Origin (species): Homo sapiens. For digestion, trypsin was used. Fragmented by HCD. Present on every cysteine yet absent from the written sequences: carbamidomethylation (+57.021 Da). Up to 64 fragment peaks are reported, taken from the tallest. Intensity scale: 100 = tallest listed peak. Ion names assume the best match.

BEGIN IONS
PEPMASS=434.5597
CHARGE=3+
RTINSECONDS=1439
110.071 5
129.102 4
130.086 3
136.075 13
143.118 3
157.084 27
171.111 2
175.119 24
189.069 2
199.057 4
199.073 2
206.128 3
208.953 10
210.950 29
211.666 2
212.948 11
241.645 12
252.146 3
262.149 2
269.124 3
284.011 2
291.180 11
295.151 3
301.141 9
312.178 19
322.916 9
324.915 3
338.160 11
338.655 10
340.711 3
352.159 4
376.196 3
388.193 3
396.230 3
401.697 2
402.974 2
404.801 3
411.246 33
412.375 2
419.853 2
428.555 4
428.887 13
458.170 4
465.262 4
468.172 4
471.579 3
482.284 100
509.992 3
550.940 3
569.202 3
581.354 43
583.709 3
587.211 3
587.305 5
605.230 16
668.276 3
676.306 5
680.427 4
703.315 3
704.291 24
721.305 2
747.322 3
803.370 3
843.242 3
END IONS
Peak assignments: 175.12 y1 +R; 312.18 y2 +H; 411.25 y3 +V; 206.13 y3++; 482.28 y4 +A; 241.65 y4++; 581.35 y5 +V; 291.18 y5++; 295.15 y2-NH3; 465.26 y4-NH3; 703.32 b5-H2O; 803.37 b6-NH3; 401.70 b6-H2O++; 428.56 precursor-H2O+++; 428.89 precursor-NH3+++; 143.12 VA-CO internal; 171.11 VA internal; 110.07 imm. H; 136.08 imm. Y
Ranked matches:
1. YHYQ[+0.9840]KVAVHR (fair, 70%)
2. YHYQKVAVHR via the M+1 peak (speculative, 5%)
A deamidated peptide is hard to tell from a heavier isotope of the unmodified one.
Precursor neutral mass: 1300.657 Da